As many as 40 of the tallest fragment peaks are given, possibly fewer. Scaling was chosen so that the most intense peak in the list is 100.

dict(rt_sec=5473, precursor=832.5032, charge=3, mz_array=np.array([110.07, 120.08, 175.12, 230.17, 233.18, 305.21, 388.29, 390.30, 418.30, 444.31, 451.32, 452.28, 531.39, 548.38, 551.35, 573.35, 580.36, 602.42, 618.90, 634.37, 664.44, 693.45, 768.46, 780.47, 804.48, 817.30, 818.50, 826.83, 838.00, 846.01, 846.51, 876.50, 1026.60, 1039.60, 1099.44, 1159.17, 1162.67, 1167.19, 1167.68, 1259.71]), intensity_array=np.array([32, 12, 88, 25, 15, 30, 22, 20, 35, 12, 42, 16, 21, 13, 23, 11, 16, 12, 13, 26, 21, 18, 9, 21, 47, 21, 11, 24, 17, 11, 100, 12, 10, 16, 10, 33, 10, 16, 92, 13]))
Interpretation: [TMTpro]-ILASDK[TMTpro]PYILAEELRR
Confidence: 0.99
Bond coverage: 9 of 15; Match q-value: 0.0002; Neutral mass: 2494.488 Da
Peak labels:
mz,ion
175.12,y1
305.21,tag ion
390.30,a1
418.30,b1
444.31,y3
531.39,b2
573.35,y4
602.42,b3
618.90,b6^2
804.48,b5
826.83,prec-NH3^3
838.00,y11-NH3^2
846.51,y11^2
1026.60,b13^2
1039.60,y15^2
1162.67,y9
1259.71,y10

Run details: Source organism: Mus musculus. Recorded for this sample: material: heart tissue; fraction: 31. Digestion protease: trypsin. The measurements used Q Exactive HF as the mass spectrometer and HCD for fragmentation.